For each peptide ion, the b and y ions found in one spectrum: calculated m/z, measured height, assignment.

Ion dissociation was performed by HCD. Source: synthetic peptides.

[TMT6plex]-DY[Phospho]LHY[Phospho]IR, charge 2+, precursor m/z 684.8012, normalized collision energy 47
175.119, 100 y1 | 288.203, 26 y2 | 334.649, 4 y4^2+
345.197, 83 b1 | 419.689, 23 b4^2+ | 531.233, 21 y3
588.227, 52 b2 | 668.292, 15 y4 | 701.311, 47 b3
781.376, 4 y5 | 838.370, 11 b4 | 1024.405, 4 y6

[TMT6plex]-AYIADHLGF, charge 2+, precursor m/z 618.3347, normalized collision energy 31
166.086, 3 y1 | 223.108, 3 y2 | 301.207, 3 b1
336.192, 2 y3 | 450.742, 100 b6^2+ | 464.271, 6 b2
473.251, 3 y4 | 507.285, 15 b7^2+ | 535.795, 15 b8^2+
577.355, 9 b3 | 648.392, 9 b4 | 763.419, 100 b5
900.478, 10 b6

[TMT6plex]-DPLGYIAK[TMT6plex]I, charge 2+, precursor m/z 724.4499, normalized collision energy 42
345.197, 100 b1 | 442.250, 9 b2 | 489.360, 16 y2
555.334, 10 b3 | 560.397, 26 y3 | 612.355, 17 b4
658.903, 3 b8^2+ | 673.481, 11 y4 | 775.419, 19 b5
836.544, 4 y5 | 888.503, 9 b6 | 893.566, 10 y6
959.540, 4 b7 | 1006.650, 3 y7 | 1103.703, 15 y8

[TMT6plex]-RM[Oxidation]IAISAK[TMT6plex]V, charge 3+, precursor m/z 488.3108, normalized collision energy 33
118.086, 8 y1 | 193.639, 9 b1^2+ | 267.157, 15 b2^2+
317.210, 4 y4^2+ | 323.699, 8 b3^2+ | 359.218, 35 b4^2+
373.752, 3 y5^2+ | 386.271, 5 b1 | 415.760, 24 b5^2+
459.276, 17 b6^2+ | 475.344, 56 y2 | 494.794, 8 b7^2+
533.307, 3 b2 | 546.381, 46 y3 | 633.413, 100 y4
646.391, 4 b3 | 717.428, 5 b4 | 746.497, 22 y5
817.534, 8 y6 | 830.512, 2 b5 | 930.619, 5 y7

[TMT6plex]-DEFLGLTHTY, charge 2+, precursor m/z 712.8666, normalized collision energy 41
182.081, 7 y1 | 283.129, 7 y2 | 345.197, 30 b1
420.188, 6 y3 | 474.240, 59 b2 | 571.806, 1 b8^2+
621.308, 68 b3 | 734.392, 39 b4 | 791.414, 100 b5
904.498, 30 b6 | 1005.545, 11 b7

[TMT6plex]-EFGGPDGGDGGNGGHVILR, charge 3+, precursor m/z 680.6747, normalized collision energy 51
175.119, 64 y1 | 288.203, 20 y2 | 319.211, 7 y5^2+
359.213, 87 b1 | 401.287, 27 y3 | 500.355, 33 y4
506.281, 42 b2 | 563.303, 74 b3 | 620.324, 100 b4
637.414, 7 y5 | 694.436, 5 y6 | 751.457, 8 y7
832.404, 13 b6 | 865.500, 2 y8 | 889.425, 2 b7
946.447, 1 b8 | 979.543, 5 y10

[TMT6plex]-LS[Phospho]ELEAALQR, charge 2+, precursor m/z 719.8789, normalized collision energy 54
175.119, 100 y1 | 303.178, 17 y2 | 343.254, 40 b1
416.262, 7 y3 | 487.299, 9 y4 | 510.253, 2 b2
558.336, 24 y5 | 639.295, 4 b3 | 687.378, 4 y6
752.379, 2 b4 | 800.462, 5 y7 | 881.422, 2 b5
929.505, 1 y8

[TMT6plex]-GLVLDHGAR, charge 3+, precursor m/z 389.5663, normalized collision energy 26
175.119, 11 y1 | 220.622, 68 y4^2+ | 246.156, 5 y2
278.135, 22 y5^2+ | 287.192, 4 b1 | 303.178, 62 y3
334.677, 14 y6^2+ | 400.276, 58 b2 | 432.761, 11 b6^2+
440.236, 60 y4 | 461.271, 3 b7^2+ | 496.790, 3 b8^2+
499.344, 100 b3 | 555.263, 47 y5 | 612.428, 19 b4
668.347, 15 y6 | 727.455, 62 b5 | 767.416, 2 y7

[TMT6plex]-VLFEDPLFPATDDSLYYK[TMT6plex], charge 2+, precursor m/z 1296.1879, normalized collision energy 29
329.239, 13 b1 | 376.276, 10 y1 | 442.323, 14 b2
539.339, 11 y2 | 589.391, 9 b3 | 701.359, 1 y10^2+
702.402, 9 y3 | 718.434, 14 b4 | 815.486, 2 y4
833.461, 100 b5 | 879.961, 1 y13^2+ | 902.518, 16 y5
930.513, 3 b6 | 1017.545, 11 y6 | 1043.597, 16 b7
1132.072, 1 y17^2+ | 1132.572, 5 y7 | 1190.666, 42 b8
1233.620, 4 y8 | 1304.657, 2 y9 | 1358.756, 3 b10
1401.710, 53 y10 | 1459.803, 1 b11 | 1548.778, 11 y11
1574.830, 3 b12 | 1661.862, 2 y12 | 1689.857, 5 b13
1758.915, 47 y13 | 1873.942, 5 y14 | 1889.973, 1 b15

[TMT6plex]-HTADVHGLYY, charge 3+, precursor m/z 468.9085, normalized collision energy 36
182.081, 23 y1 | 184.118, 3 b1^2+ | 234.642, 2 b2^2+
327.674, 22 b4^2+ | 345.145, 5 y2 | 367.229, 13 b1
377.208, 5 b5^2+ | 445.738, 36 b6^2+ | 468.277, 4 b2
474.248, 80 b7^2+ | 530.790, 3 b8^2+ | 539.314, 4 b3
652.309, 1 y5 | 654.341, 100 b4 | 753.409, 79 b5

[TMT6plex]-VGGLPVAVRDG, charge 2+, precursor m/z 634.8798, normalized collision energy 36
329.239, 53 b1 | 386.260, 11 b2 | 443.282, 23 b3
539.850, 43 b9^2+ | 556.366, 88 b4 | 597.364, 100 b10^2+
713.394, 35 y7 | 752.487, 48 b6 | 823.524, 44 b7
883.500, 13 y9 | 922.592, 14 b8 | 940.521, 73 y10

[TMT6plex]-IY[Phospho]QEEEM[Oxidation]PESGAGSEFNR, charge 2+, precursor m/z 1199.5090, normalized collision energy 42
175.119, 58 y1 | 289.162, 15 y2 | 343.254, 100 b1
436.230, 46 y3 | 565.273, 12 y4 | 586.284, 51 b2
652.305, 15 y5 | 709.326, 21 y6 | 714.343, 35 b3
780.363, 16 y7 | 837.385, 25 y8 | 843.385, 49 b4
924.417, 46 y9 | 972.428, 49 b5 | 1053.460, 6 y10
1101.470, 40 b6 | 1150.512, 62 y11 | 1248.506, 4 b7
1345.558, 4 b8

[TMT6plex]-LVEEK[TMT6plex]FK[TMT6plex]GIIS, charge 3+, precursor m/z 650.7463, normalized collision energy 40
219.134, 5 y2 | 343.254, 100 b1 | 442.323, 53 b2
529.337, 16 b5^2+ | 571.365, 42 b3 | 602.871, 16 b6^2+
625.915, 18 y7^2+ | 690.437, 21 y8^2+ | 700.408, 29 b4
746.497, 21 y5 | 754.958, 21 y9^2+ | 781.500, 5 b7^2+
804.492, 34 y10^2+ | 810.010, 8 b8^2+ | 866.552, 5 b9^2+
893.566, 18 y6 | 1057.666, 3 b5 | 1204.734, 3 b6